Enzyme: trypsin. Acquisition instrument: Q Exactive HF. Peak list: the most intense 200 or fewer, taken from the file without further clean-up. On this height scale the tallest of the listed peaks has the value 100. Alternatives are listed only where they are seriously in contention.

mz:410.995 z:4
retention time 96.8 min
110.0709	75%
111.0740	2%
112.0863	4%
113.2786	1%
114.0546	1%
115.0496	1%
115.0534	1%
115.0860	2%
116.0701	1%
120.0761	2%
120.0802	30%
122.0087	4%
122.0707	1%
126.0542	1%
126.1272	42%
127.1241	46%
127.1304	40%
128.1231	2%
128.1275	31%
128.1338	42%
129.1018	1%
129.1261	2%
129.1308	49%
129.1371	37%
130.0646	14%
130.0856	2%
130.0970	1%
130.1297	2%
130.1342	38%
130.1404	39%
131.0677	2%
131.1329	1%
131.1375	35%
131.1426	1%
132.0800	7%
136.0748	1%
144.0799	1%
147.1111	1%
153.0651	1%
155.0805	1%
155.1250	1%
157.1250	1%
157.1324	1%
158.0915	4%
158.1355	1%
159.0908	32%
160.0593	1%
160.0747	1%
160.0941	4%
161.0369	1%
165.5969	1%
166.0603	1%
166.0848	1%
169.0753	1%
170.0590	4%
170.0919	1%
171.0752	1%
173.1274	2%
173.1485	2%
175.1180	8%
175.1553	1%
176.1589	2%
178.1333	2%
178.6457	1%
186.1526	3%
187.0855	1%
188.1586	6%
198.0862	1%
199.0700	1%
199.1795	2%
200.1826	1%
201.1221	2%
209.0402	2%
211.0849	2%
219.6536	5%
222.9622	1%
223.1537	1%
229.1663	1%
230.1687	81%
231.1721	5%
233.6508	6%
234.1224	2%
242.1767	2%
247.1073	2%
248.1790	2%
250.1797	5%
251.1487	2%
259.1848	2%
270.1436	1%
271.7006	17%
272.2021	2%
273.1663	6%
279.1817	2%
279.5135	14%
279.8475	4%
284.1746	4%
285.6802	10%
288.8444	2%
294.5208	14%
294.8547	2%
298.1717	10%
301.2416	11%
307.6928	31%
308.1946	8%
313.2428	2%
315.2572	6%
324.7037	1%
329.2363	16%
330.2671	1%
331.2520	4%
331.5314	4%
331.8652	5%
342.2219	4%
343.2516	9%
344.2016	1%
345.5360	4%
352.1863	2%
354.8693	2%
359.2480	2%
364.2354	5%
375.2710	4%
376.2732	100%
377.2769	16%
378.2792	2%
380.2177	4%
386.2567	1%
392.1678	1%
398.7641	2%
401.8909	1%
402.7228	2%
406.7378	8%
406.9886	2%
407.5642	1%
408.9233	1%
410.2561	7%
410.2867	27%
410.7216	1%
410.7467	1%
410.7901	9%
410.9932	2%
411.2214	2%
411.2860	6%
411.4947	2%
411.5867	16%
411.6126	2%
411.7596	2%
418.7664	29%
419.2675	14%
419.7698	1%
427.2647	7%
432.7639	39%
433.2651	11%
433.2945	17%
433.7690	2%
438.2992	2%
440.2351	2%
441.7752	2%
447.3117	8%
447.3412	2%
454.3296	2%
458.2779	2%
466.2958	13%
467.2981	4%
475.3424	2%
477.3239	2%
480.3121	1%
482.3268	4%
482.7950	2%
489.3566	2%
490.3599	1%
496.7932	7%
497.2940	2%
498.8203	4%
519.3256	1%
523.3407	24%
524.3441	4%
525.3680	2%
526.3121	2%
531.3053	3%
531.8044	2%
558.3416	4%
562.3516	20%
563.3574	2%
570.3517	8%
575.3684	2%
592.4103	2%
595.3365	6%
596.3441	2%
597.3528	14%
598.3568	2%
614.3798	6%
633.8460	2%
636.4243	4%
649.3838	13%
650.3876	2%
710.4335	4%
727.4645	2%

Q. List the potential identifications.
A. [TMT6plex]-LRDLHQSWK[TMT6plex], 0.99

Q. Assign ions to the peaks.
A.
110.0709: H immonium
111.0740: H immonium M+1
112.0863: R-NH3 immonium
126.1272: reporter
127.1241: reporter
127.1304: reporter
128.1231: reporter
128.1275: reporter
128.1338: reporter
129.1261: reporter
129.1308: reporter
129.1371: reporter
130.1297: reporter
130.1342: reporter
130.1404: reporter
131.1329: reporter
131.1375: reporter
131.1426: reporter
159.0908: W immonium
160.0941: W immonium M+1
223.1537: int. LH-CO
230.1687: tag ion
231.1721: tag ion M+1
250.1797: b2(2+)
251.1487: int. LH
273.1663: y2-NH3(2+)
288.8444: b5(3+)
307.6928: b3(2+)
308.1946: b3(2+) M+1
315.2572: a1
331.5314: b6(3+)
331.8652: b6(3+) M+1
343.2516: b1
359.2480: y1-NH3
364.2354: b4(2+)
376.2732: y1
377.2769: y1 M+1
378.2792: y1 M+2
380.2177: y4-H2O(2+)
406.7378: precursor-NH3(4+)
406.9886: precursor-NH3(4+) M+1
410.9932: precursor(4+)
432.7639: b5(2+)
433.2651: b5(2+) M+1
433.7690: b5(2+) M+2
482.3268: b2-NH3
496.7932: b6(2+)
497.2940: b6(2+) M+1
531.3053: b7-H2O(2+)
531.8044: b7-H2O(2+) M+1
562.3516: y2
563.3574: y2 M+1
597.3528: b3-NH3
598.3568: b3-NH3 M+1
614.3798: b3
649.3838: y3
650.3876: y3 M+1
710.4335: b4-NH3
727.4645: b4

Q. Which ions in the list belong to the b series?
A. b1, b2, b3, b4, b5 and b6.

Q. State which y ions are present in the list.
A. y1, y2 and y3.

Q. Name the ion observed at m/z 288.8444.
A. Peak at m/z 288.8444, assigned b5(3+): the first 5 residues (LRDLH), charge 3+.